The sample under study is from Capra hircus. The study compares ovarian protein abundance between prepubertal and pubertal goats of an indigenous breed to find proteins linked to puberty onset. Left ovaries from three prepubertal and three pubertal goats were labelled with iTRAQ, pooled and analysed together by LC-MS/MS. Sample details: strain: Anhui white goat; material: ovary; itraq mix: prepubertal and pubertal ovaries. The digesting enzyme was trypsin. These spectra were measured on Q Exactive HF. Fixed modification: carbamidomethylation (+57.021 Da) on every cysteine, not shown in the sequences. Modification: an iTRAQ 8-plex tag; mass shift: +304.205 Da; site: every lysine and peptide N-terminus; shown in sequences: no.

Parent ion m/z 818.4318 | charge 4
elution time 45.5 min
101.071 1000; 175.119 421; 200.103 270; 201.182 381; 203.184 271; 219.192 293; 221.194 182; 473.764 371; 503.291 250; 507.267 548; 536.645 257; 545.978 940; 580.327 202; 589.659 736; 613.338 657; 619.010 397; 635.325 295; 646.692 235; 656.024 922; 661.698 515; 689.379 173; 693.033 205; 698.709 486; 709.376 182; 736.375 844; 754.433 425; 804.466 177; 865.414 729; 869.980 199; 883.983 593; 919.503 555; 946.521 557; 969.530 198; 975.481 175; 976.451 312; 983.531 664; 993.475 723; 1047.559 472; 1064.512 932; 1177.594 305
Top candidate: RLQEDKEQMAQQLAQETQGFQR, probability 99%
Elemental formula: C124[13C]14H228N42[15N]2O45S
Calculated mass: 3269.7036 Da
Precursor error: -1.7 ppm
Bonds covered: 14 of 21
Precursor neutral mass: 3269.698 Da
Marked peaks: 101.07 -> Q immonium, 175.12 -> y1, 200.10 -> int(AQ), 473.76 -> b5++, 503.29 -> b7+++, 507.27 -> y4, 545.98 -> b8+++, 589.66 -> b9+++, 613.34 -> b10+++, 635.33 -> y5, 656.02 -> b11+++, 698.71 -> b12+++, 736.38 -> y6, 754.43 -> b7++, 865.41 -> y7, 883.98 -> b9++, 919.50 -> b10++, 946.52 -> b5, 976.45 -> y8-NH3, 983.53 -> b11++, 993.48 -> y8, 1047.56 -> b12++, 1064.51 -> y9, 1177.59 -> y10